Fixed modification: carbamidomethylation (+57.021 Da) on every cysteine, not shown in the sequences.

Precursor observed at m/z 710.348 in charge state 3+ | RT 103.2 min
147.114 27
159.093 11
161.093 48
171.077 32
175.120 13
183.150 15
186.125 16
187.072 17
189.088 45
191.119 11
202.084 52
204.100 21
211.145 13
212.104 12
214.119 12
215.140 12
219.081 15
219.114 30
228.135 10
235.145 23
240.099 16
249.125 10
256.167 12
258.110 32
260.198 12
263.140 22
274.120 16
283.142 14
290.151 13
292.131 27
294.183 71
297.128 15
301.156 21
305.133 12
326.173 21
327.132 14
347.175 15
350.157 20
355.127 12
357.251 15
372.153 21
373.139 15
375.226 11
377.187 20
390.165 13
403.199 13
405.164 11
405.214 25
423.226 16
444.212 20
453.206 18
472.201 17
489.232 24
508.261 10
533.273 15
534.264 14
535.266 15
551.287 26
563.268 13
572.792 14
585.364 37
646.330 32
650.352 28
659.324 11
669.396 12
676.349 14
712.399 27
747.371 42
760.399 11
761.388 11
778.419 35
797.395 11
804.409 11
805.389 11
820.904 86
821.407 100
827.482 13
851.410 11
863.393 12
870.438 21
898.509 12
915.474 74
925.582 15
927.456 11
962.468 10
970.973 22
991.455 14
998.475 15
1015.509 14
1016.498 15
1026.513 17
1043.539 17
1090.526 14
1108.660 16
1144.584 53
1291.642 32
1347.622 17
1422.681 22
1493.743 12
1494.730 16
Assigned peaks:
147.114  y1
161.093  a2
171.077  b2-H2O
186.125  int. NV-CO
189.088  b2
191.119  int. FA-CO
202.084  int. SN
214.119  int. NV
219.114  int. FA
228.135  int. QV
249.125  int. FT
258.110  b3-H2O
294.183  y2
350.157  int. FAM
372.153  b4-H2O
373.139  b4-NH3
377.187  int. FTQ
390.165  b4
405.214  y3-H2O
423.226  y3
472.201  b5-NH3
489.232  b5
533.273  y4-H2O
534.264  y4-NH3
551.287  y4
572.792  y9²⁺
646.330  y10²⁺
650.352  y5
747.371  y12²⁺
760.399  y6-H2O
761.388  y6-NH3
778.419  y6
820.904  y13²⁺
821.407  y13²⁺ iso1
870.438  y14²⁺
915.474  y7
927.456  y15²⁺
962.468  y16-NH3²⁺
970.973  y16²⁺
1026.513  y8-NH3
1043.539  y8
1144.584  y9
1291.642  y10
1422.681  y11
1493.743  y12
Putative peptide: STSNVFAMFTQHQVQEFK (99%)
Modifications: none; Intensity explained: 60%; Cleavages seen: 16 of 17; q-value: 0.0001

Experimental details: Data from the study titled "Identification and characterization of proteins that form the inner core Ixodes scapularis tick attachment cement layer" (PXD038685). The study covers Ixodes scapularis and Oryctolagus cuniculus. Sample details: extract: urea protein extract, trypsin digest. Digestion of the proteins employed trypsin. Instrument | Q Exactive HF.